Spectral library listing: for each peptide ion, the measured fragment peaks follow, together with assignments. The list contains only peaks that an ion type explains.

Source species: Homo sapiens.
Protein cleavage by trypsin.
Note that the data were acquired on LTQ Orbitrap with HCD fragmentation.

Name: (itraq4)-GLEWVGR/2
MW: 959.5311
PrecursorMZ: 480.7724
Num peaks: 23
145.109 29 whole tag
158.092 19 y1-NH3
159.092 12 imm. W
174.135 21 a1
175.119 18 y1
202.130 28 b1
215.114 7 y2-NH3
232.141 7 y2
287.220 13 a2
315.214 23 b2
331.209 13 y3
416.262 15 a3
444.257 100 b3
471.766 11 p-H2O(2+)
500.262 6 y4-NH3
517.288 75 y4
602.342 16 a4
628.319 6 y5-H2O
630.336 32 b4
646.331 32 y5
729.405 13 b5
759.416 24 y6
786.425 5 b6
How sure: almost certain

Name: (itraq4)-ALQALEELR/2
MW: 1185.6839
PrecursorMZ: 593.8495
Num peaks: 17
145.108 71 whole tag
158.092 17 y1-NH3
175.119 37 y1
216.146 23 b1
271.176 16 y2-NH3
288.203 77 y2
329.230 18 b2
417.244 19 y3
429.293 16 a3
457.289 100 b3
528.326 42 b4
546.289 21 y4
641.410 17 b5
659.371 35 y5
730.408 53 y6
858.463 15 y7
971.544 13 y8
How sure: almost certain